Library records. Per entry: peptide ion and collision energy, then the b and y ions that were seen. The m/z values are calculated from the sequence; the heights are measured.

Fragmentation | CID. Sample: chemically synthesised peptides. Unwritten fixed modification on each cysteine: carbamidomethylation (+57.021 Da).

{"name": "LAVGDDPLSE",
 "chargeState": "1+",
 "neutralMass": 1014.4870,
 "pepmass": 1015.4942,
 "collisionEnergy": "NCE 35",
 "MZ": [445.229, 456.245, 560.256, 571.272, 668.325, 675.283, 732.305, 781.409, 831.373, 868.441, 902.410],
 "ab": [63.0, 2.0, 12.0, 21.0, 5.0, 1.0, 23.0, 62.0, 100.0, 63.0, 5.0],
 "assignment": ["y4+", "b5+", "y5+", "b6+", "b7+", "y6+", "y7+", "b8+", "y8+", "b9+", "y9+"]}

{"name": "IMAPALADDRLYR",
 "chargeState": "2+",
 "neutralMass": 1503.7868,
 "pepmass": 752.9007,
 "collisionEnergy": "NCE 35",
 "MZ": [245.132, 316.169, 338.182, 413.222, 419.214, 451.266, 454.733, 484.259, 511.275, 527.771, 546.793, 584.313, 595.320, 597.343, 607.367, 630.838, 665.845, 668.380, 696.359, 722.394, 783.407, 837.421, 898.434, 908.458, 1021.543, 1054.535, 1092.580, 1167.619, 1189.632, 1260.670, 1330.682],
 "ab": [8.0, 4.0, 5.0, 3.0, 3.0, 33.0, 4.0, 9.0, 8.0, 5.0, 5.0, 5.0, 100.0, 10.0, 71.0, 63.0, 2.0, 15.0, 25.0, 60.0, 14.0, 13.0, 18.0, 8.0, 4.0, 7.0, 3.0, 3.0, 8.0, 9.0, 35.0],
 "assignment": ["b2+", "b3+", "y2+", "b4+", "y6++", "y3+", "y7++", "b5+", "y8++", "b10++", "y9++", "b11++", "y10++", "b6+", "y4+", "y11++", "b12++", "b7+", "y12++", "y5+", "b8+", "y6+", "b9+", "y7+", "y8+", "b10+", "y9+", "b11+", "y10+", "y11+", "b12+"]}

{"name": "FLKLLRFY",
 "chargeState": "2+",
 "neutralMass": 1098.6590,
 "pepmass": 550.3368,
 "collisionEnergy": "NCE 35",
 "MZ": [182.081, 261.160, 329.150, 386.266, 389.255, 420.261, 459.800, 476.803, 485.251, 502.339, 598.335, 615.423, 711.419, 771.524, 839.514, 918.592],
 "ab": [14.0, 10.0, 8.0, 10.0, 9.0, 100.0, 31.0, 19.0, 25.0, 34.0, 63.0, 9.0, 89.0, 12.0, 50.0, 27.0],
 "assignment": ["y1+", "b2+", "y2+", "b6++", "b3+", "y6++", "b7++", "y7++", "y3+", "b4+", "y4+", "b5+", "y5+", "b6+", "y6+", "b7+"]}

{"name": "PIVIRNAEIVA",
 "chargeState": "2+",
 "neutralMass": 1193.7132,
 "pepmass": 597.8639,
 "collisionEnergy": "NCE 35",
 "MZ": [189.123, 211.144, 310.213, 431.250, 447.264, 503.806, 553.340, 579.398, 764.478, 772.431, 885.515, 893.520, 984.584, 1006.604],
 "ab": [3.0, 1.0, 2.0, 1.0, 17.0, 100.0, 59.0, 4.0, 3.0, 2.0, 2.0, 17.0, 5.0, 32.0],
 "assignment": ["y2+", "b2+", "b3+", "y4+", "b8++", "b9++", "b10++", "b5+", "b7+", "y7+", "y8+", "b8+", "y9+", "b9+"]}

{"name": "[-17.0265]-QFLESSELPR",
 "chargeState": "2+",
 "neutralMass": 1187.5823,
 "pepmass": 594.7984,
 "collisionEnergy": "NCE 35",
 "MZ": [175.119, 272.172, 344.685, 372.192, 385.256, 409.206, 465.748, 501.234, 514.298, 539.282, 588.266, 601.330, 675.298, 688.362, 804.341, 817.405, 917.425, 1014.478],
 "ab": [4.0, 93.0, 6.0, 23.0, 45.0, 3.0, 12.0, 40.0, 13.0, 1.0, 6.0, 17.0, 4.0, 67.0, 24.0, 15.0, 100.0, 3.0],
 "assignment": ["y1+", "y2+", "y6++", "b3+", "y3+", "y7++", "y8++", "b4+", "y4+", "y9++", "b5+", "y5+", "b6+", "y6+", "b7+", "y7+", "b8+", "b9+"]}

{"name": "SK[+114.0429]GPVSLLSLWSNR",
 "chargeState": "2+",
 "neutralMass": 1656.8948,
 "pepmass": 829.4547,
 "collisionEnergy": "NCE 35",
 "MZ": [289.162, 330.177, 376.194, 387.199, 392.222, 438.240, 448.764, 484.251, 492.280, 494.782, 538.298, 548.822, 562.273, 583.320, 636.359, 664.870, 670.352, 675.357, 685.377, 742.399, 762.389, 783.436, 785.939, 875.473, 896.520, 983.552, 988.557, 1075.589, 1096.636, 1174.658, 1271.711, 1282.715, 1328.732, 1369.747, 1483.790],
 "ab": [8.0, 18.0, 35.0, 10.0, 2.0, 3.0, 1.0, 8.0, 5.0, 3.0, 4.0, 4.0, 81.0, 33.0, 12.0, 51.0, 22.0, 25.0, 11.0, 12.0, 72.0, 36.0, 27.0, 33.0, 45.0, 14.0, 25.0, 64.0, 45.0, 2.0, 27.0, 30.0, 100.0, 6.0, 8.0],
 "assignment": ["y2+", "b2+", "y3+", "b3+", "b7++", "y7++", "b8++", "b4+", "b9++", "y8++", "y9++", "b10++", "y4+", "b5+", "y11++", "y12++", "b6+", "y5+", "b12++", "b13++", "y6+", "b7+", "y13++", "y7+", "b8+", "b9+", "y8+", "y9+", "b10+", "y10+", "y11+", "b11+", "y12+", "b12+", "b13+"]}

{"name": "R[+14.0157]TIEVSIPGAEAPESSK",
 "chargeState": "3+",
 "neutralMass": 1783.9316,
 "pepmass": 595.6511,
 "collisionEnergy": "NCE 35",
 "MZ": [350.703, 407.245, 455.771, 484.282, 486.735, 519.801, 543.277, 547.272, 584.322, 586.793, 618.309, 619.841, 700.399, 700.849, 747.352, 813.483, 875.411, 972.463],
 "ab": [1.0, 5.0, 2.0, 1.0, 100.0, 5.0, 2.0, 7.0, 6.0, 5.0, 3.0, 6.0, 4.0, 2.0, 4.0, 36.0, 2.0, 17.0],
 "assignment": ["b6++", "b7++", "b8++", "b9++", "y10++", "b10++", "y11++", "y5+", "b11++", "y12++", "y6+", "b12++", "b6+", "y14++", "y7+", "b7+", "y9+", "y10+"]}

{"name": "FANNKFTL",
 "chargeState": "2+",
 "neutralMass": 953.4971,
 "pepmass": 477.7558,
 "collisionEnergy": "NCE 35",
 "MZ": [219.113, 233.150, 311.682, 333.156, 361.685, 368.703, 380.218, 404.222, 412.208, 447.199, 508.313, 575.294, 622.356, 722.362, 736.399, 807.436, 823.410],
 "ab": [38.0, 35.0, 2.0, 7.0, 6.0, 6.0, 8.0, 21.0, 71.0, 18.0, 9.0, 14.0, 17.0, 47.0, 100.0, 16.0, 91.0],
 "assignment": ["b2+", "y2+", "y5++", "b3+", "b6++", "y6++", "y3+", "y7++", "b7++", "b4+", "y4+", "b5+", "y5+", "b6+", "y6+", "y7+", "b7+"]}

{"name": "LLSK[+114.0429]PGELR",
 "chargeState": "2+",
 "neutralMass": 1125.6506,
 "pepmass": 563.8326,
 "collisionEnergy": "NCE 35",
 "MZ": [175.119, 227.175, 288.203, 314.207, 407.233, 417.246, 450.749, 474.267, 476.777, 507.291, 556.345, 571.320, 710.420, 813.458, 839.462, 900.490, 952.546],
 "ab": [3.0, 8.0, 20.0, 3.0, 9.0, 3.0, 85.0, 3.0, 1.0, 24.0, 31.0, 100.0, 1.0, 9.0, 9.0, 37.0, 3.0],
 "assignment": ["y1+", "b2+", "y2+", "b3+", "y6++", "y3+", "y7++", "y4+", "b8++", "y8++", "b4+", "y5+", "b6+", "y6+", "b7+", "y7+", "b8+"]}

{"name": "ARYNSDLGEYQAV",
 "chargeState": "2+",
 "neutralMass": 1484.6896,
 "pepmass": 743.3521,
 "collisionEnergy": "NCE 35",
 "MZ": [317.182, 480.245, 505.252, 585.265, 592.284, 609.288, 649.294, 666.309, 684.813, 707.311, 779.393, 820.395, 877.416, 894.420, 981.452, 1006.459, 1169.522, 1258.559, 1297.581],
 "ab": [2.0, 8.0, 2.0, 6.0, 3.0, 6.0, 34.0, 10.0, 100.0, 10.0, 4.0, 18.0, 3.0, 1.0, 2.0, 24.0, 14.0, 1.0, 7.0],
 "assignment": ["y3+", "y4+", "b4+", "b10++", "b5+", "y5+", "b11++", "y6+", "b12++", "b6+", "y7+", "b7+", "b8+", "y8+", "y9+", "b9+", "b10+", "y11+", "b11+"]}

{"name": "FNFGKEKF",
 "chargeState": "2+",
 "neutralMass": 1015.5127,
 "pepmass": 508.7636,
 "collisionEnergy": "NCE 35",
 "MZ": [166.086, 262.119, 294.181, 378.208, 409.187, 423.224, 426.224, 435.229, 466.208, 551.319, 594.303, 608.340, 723.346, 755.409, 851.441, 869.452],
 "ab": [12.0, 76.0, 10.0, 14.0, 26.0, 10.0, 28.0, 73.0, 3.0, 4.0, 5.0, 53.0, 16.0, 100.0, 25.0, 13.0],
 "assignment": ["y1+", "b2+", "y2+", "y6++", "b3+", "y3+", "b7++", "y7++", "b4+", "y4+", "b5+", "y5+", "b6+", "y6+", "b7+", "y7+"]}

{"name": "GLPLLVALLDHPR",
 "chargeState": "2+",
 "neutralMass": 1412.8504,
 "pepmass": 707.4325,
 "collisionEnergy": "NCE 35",
 "MZ": [268.166, 272.172, 375.716, 381.250, 409.231, 411.235, 460.769, 494.334, 517.311, 524.258, 571.850, 573.853, 593.402, 620.377, 622.380, 637.342, 664.439, 678.922, 750.426, 777.523, 821.463, 890.607, 920.531, 1005.634, 1033.615, 1142.693, 1146.699, 1239.746, 1243.752],
 "ab": [3.0, 19.0, 2.0, 11.0, 46.0, 4.0, 5.0, 21.0, 8.0, 91.0, 12.0, 8.0, 26.0, 5.0, 100.0, 60.0, 38.0, 69.0, 29.0, 39.0, 45.0, 39.0, 38.0, 9.0, 10.0, 27.0, 3.0, 1.0, 2.0],
 "assignment": ["b3+", "y2+", "y6++", "b4+", "y3+", "y7++", "y8++", "b5+", "y9++", "y4+", "b11++", "y10++", "b6+", "b12++", "y11++", "y5+", "b7+", "y12++", "y6+", "b8+", "y7+", "b9+", "y8+", "b10+", "y9+", "b11+", "y10+", "b12+", "y11+"]}

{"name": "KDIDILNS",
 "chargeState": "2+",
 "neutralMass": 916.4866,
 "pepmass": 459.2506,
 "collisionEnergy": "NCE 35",
 "MZ": [220.093, 244.129, 333.177, 349.708, 357.213, 406.729, 446.261, 472.240, 561.288, 585.324, 674.372, 698.408, 789.399, 812.451],
 "ab": [44.0, 1.0, 48.0, 22.0, 14.0, 54.0, 12.0, 9.0, 6.0, 84.0, 6.0, 100.0, 2.0, 54.0],
 "assignment": ["y2+", "b2+", "y3+", "b6++", "b3+", "b7++", "y4+", "b4+", "y5+", "b5+", "y6+", "b6+", "y7+", "b7+"]}

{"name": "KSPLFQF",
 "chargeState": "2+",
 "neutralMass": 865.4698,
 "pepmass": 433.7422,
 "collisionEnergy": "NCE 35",
 "MZ": [166.086, 216.134, 287.173, 294.145, 313.187, 351.203, 426.271, 441.213, 554.297, 573.340, 651.350, 701.398],
 "ab": [59.0, 9.0, 6.0, 24.0, 3.0, 31.0, 26.0, 11.0, 3.0, 37.0, 17.0, 100.0],
 "assignment": ["y1+", "b2+", "b5++", "y2+", "b3+", "b6++", "b4+", "y3+", "y4+", "b5+", "y5+", "b6+"]}